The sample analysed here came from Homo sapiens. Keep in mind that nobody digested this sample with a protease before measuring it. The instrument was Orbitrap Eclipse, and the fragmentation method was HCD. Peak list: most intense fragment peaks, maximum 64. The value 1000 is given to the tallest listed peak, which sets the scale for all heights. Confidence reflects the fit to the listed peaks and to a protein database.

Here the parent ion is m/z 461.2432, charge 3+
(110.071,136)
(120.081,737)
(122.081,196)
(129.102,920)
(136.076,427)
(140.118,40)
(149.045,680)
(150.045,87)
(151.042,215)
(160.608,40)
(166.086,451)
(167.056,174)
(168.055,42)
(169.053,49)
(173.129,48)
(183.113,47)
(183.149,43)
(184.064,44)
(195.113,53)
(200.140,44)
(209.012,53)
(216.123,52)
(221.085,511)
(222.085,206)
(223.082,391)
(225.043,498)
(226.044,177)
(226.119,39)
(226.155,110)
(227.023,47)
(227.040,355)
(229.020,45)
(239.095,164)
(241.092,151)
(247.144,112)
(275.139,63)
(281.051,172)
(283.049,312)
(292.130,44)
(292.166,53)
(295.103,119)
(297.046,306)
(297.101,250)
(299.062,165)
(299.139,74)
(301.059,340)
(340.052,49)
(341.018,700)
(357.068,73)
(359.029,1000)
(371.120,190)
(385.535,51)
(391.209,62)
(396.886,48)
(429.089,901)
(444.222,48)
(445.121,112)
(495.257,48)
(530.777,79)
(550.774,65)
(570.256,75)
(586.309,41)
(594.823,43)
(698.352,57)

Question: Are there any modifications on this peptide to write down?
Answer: None to report.

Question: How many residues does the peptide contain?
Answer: The peptide has 10 residues.

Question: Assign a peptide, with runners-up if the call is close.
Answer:
#1 KYYDKKYQVF, probability 0.99

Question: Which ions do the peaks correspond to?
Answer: 120.081 imm. F; 136.076 imm. Y; 166.086 y1; 247.144 y2-H2O; 275.139 b2-NH3; 292.166 b2; 495.257 b7++; 550.774 b8-NH3++; 570.256 b4; 698.352 b5

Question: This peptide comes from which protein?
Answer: FGGY carbohydrate kinase domain-containing protein (FGGY, Q96C11), residues 525 to 534.